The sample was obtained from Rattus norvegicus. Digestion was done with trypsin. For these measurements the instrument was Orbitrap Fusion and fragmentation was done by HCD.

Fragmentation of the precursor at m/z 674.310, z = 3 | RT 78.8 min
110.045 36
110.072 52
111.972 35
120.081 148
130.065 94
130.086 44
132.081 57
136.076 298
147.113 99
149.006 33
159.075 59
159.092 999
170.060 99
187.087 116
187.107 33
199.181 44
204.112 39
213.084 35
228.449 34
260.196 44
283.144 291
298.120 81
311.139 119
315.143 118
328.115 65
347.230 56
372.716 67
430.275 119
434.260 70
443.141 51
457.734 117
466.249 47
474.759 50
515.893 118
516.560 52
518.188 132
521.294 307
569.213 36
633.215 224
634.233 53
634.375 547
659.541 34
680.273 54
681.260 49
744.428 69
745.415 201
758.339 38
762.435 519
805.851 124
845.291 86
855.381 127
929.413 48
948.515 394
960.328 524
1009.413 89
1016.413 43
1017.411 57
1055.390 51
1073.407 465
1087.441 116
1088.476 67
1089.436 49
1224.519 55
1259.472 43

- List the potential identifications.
  1. DPTGM(+15.99)DPDDIWQLSSSLK 99%

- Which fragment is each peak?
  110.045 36 unknown
110.072 52 unknown
111.972 35 unknown
120.081 148 unknown
130.065 94 unknown
130.086 44 y1-NH3
132.081 57 unknown
136.076 298 unknown
147.113 99 y1
149.006 33 unknown
159.075 59 TG internal
159.092 999 Imm-W
170.060 99 unknown
187.087 116 unknown
187.107 33 unknown
199.181 44 unknown
204.112 39 unknown
213.084 35 b2
228.449 34 unknown
260.196 44 y2
283.144 291 unknown
298.120 81 unknown
311.139 119 unknown
315.143 118 WQ internal
328.115 65 DPD internal
347.230 56 y3
372.716 67 y7-H2O++
430.275 119 unknown
434.260 70 y4
443.141 51 DPDD internal
457.734 117 unknown
466.249 47 y8-NH3++
474.759 50 y8++
515.893 118 unknown
516.560 52 unknown
518.188 132 b5
521.294 307 y5
569.213 36 unknown
633.215 224 b6
634.233 53 unknown
634.375 547 y6
659.541 34 unknown
680.273 54 unknown
681.260 49 unknown
744.428 69 y7-H2O
745.415 201 y7-NH3
758.339 38 unknown
762.435 519 y7
805.851 124 unknown
845.291 86 b8
855.381 127 unknown
929.413 48 unknown
948.515 394 y8
960.328 524 b9
1009.413 89 b10-CH4SO
1016.413 43 unknown
1017.411 57 unknown
1055.390 51 b10-H2O
1073.407 465 b10
1087.441 116 unknown
1088.476 67 unknown
1089.436 49 unknown
1224.519 55 unknown
1259.472 43 b11